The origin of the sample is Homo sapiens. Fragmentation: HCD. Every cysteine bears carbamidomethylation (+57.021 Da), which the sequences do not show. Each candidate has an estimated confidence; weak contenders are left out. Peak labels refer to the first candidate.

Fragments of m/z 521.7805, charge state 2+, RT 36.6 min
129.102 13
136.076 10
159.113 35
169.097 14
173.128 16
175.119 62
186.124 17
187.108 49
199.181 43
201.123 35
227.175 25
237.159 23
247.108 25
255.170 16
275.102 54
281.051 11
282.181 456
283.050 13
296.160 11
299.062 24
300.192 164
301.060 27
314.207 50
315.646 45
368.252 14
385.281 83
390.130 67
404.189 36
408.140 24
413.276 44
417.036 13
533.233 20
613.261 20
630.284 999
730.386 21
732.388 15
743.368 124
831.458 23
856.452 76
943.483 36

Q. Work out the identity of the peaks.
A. [(175.119, "y_1"), (404.189, "y_3"), (533.233, "y_4"), (630.284, "y_5"), (315.646, "y_5++"), (743.368, "y_6"), (856.452, "y_7"), (943.483, "y_8"), (187.108, "b_2"), (300.192, "b_3"), (413.276, "b_4"), (613.261, "y_5-NH3"), (169.097, "b_2-H2O"), (282.181, "b_3-H2O"), (159.113, "a_2"), (385.281, "a_4"), (173.128, "internal SL-CO"), (199.181, "internal LL-CO"), (201.123, "internal SL"), (227.175, "internal LL"), (314.207, "internal SLL")]

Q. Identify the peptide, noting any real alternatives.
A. VSLLPENDR 99%

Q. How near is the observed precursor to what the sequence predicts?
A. theoretical_mz=521.7800; error=+0.9 ppm.

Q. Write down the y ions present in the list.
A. y1, y3, y4, y5, y6, y7 and y8.

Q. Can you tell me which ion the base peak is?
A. That peak, m/z 630.284, is y_5: the last 5 residues (PENDR), charge 1+.